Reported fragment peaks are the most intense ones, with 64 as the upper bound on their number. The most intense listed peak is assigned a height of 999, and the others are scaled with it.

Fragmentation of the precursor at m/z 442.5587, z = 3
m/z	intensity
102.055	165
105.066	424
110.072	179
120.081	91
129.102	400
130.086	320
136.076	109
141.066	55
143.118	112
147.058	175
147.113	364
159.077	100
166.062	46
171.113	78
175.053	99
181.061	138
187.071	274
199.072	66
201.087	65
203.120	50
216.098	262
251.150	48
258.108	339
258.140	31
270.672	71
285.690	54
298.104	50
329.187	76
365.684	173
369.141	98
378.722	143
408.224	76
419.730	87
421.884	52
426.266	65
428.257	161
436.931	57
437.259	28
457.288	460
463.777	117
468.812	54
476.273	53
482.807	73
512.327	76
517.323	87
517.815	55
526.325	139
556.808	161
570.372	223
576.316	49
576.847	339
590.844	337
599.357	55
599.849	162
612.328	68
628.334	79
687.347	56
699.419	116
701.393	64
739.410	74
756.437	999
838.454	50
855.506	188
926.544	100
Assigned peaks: 102.055 is immonium E, 110.072 is immonium H, 129.102 is y1-H2O, 130.086 is y1-NH3, 147.058 is a2, 147.113 is y1, 175.053 is b2, 419.730 is y7(2+), 476.273 is y8(2+), 576.316 is y10(2+), 701.393 is y6, 838.454 is y7
Proposed sequence: ACAELHQNVNVK
Reliability: 0.90
Mods: none | Molecular formula: C55H92N18O18S | Explained intensity: 21% | Backbone bonds with an ion: 5 of 11 | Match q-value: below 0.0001 | Organism: Mus musculus | Observed mass: 1324.654 Da | Order not fixed by the main ion series: A1-C2, A3-E4, Q7-V11

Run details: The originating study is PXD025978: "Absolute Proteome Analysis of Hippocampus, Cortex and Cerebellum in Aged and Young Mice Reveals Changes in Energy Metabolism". Species of origin: Mus musculus. Experimental condition: strain: C57BL/10J; extract: SDS lysate, MED FASP LysC and trypsin digest. The protease here was trypsin. Fragmentation by HCD; spectra measured on Q Exactive HF.